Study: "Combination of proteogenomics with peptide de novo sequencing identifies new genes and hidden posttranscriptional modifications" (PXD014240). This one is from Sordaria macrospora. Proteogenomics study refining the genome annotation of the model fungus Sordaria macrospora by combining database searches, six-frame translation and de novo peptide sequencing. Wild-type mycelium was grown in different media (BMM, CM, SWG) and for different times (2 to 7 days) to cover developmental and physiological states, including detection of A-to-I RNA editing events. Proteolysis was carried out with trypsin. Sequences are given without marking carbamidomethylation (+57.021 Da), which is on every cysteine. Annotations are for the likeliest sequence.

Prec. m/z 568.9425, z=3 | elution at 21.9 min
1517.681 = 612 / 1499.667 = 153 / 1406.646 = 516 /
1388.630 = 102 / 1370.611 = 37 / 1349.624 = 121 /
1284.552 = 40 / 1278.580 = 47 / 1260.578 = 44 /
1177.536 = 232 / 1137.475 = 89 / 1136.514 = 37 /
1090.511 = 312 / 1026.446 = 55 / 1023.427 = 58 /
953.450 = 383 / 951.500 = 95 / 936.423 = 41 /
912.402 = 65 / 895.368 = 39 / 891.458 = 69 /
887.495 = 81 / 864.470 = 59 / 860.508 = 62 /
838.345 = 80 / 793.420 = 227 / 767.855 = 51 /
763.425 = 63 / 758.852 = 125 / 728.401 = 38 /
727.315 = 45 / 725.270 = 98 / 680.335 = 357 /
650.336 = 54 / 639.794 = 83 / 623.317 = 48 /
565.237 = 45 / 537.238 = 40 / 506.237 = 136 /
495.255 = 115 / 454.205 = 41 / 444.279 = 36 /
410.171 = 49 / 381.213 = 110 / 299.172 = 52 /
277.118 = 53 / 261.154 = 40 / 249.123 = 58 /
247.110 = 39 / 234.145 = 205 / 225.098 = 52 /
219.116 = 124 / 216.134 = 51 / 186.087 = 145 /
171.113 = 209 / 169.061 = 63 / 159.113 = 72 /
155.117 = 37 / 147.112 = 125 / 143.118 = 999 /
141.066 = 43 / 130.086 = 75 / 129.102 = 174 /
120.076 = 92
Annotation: y1 +K (147.112) | y2 +S (234.145) | y3 +F (381.213) | y4 +N (495.255) | y5 +Q (623.317) | y6 +G (680.335) | y7 +L (793.420) | y8 +C (953.450) | y9 +H (1090.511) | y10 +S (1177.536) | y11 +T (1278.580) | y11^2 (639.794) | y12 +A (1349.624) | y13 +G (1406.646) | y14^2 +Q (767.855) | b2 +GI (171.113) | b3 +Q (299.172) | b9 (912.402) | y1-H2O (129.102) | y1-NH3 (130.086) | y2-H2O (216.134) | y8-NH3 (936.423) | y11-H2O (1260.578) | y13-H2O (1388.630) | y14-NH3 (1517.681) | y14-H2O^2 (758.852) | b9-NH3 (895.368) | a2 (143.118) | int. QG (186.087) | int. SH (225.098)
Proposed peptide: GIQGATSHCLGQNFSK (confident, 99%)
Elemental formula: C71H113N23O24S; Theoretical neutral mass: 1703.8050 Da; Precursor error: +0.4 ppm; Matched intensity: 72%; Bonds covered: 14 of 15; Protein's organism: Sordaria macrospora; Observed mass: 1703.806 Da